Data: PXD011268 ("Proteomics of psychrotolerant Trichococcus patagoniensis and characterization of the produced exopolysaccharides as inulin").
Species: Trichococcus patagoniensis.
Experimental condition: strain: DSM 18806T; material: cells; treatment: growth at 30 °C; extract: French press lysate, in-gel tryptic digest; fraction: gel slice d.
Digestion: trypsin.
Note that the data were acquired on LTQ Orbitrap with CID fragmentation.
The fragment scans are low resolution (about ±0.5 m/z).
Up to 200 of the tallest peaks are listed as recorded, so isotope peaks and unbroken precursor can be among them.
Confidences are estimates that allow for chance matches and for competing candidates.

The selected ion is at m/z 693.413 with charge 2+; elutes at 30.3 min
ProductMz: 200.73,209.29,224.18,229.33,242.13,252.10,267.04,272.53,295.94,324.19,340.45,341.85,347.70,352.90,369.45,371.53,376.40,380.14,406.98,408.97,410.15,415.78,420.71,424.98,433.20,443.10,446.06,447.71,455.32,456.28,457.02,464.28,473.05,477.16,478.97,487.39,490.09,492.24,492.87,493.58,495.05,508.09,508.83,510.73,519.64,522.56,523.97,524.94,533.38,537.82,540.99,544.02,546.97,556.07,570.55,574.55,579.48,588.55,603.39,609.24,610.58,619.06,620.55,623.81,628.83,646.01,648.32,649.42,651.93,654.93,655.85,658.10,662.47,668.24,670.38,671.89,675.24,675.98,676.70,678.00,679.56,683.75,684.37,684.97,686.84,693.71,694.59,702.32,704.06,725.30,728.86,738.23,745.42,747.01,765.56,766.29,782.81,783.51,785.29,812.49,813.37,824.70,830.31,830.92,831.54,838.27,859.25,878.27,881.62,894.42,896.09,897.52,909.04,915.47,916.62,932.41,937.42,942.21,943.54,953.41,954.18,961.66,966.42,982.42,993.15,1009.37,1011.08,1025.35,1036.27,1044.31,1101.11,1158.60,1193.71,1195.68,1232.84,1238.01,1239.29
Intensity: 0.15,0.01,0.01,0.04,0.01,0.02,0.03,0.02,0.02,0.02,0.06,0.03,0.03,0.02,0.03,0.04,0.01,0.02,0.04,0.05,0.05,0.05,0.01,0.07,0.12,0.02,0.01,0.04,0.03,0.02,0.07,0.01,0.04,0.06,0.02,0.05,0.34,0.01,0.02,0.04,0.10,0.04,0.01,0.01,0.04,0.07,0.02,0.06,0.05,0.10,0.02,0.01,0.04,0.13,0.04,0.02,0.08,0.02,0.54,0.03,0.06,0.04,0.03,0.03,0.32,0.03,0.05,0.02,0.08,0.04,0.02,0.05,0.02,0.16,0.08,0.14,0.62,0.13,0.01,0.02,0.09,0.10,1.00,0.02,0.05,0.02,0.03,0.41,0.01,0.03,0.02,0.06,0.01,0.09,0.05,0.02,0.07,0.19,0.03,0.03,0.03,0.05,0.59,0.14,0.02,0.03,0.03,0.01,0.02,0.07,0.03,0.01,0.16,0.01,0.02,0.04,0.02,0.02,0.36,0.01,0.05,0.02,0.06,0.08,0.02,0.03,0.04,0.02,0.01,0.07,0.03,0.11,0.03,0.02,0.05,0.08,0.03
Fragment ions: 433.20 = y4 | 490.09 = y5 | 603.39 = y6 | 702.32 = y7 | 830.31 = y8 | 943.54 = y9 | 579.48 = y11²⁺ | 628.83 = y12²⁺ | 443.10 = b4 | 556.07 = b5 | 783.51 = b7 | 812.49 = y8-H2O | 813.37 = y8-NH3 | 324.19 = b3-H2O | 1193.71 = b12-H2O
Peptide matches:
1. EVLTIKVLGGSNR, 99%
Modified residues: none | Chemical formula: C60H108N18O19 | Bond coverage: 8 of 12 | Protein: Large ribosomal subunit protein uL14 (rplN, A0A2T5IP84) | Species: Trichococcus patagoniensis | Measured neutral mass: 1384.811 Da | Residues whose order the peaks leave open: L3-T4, G10-R13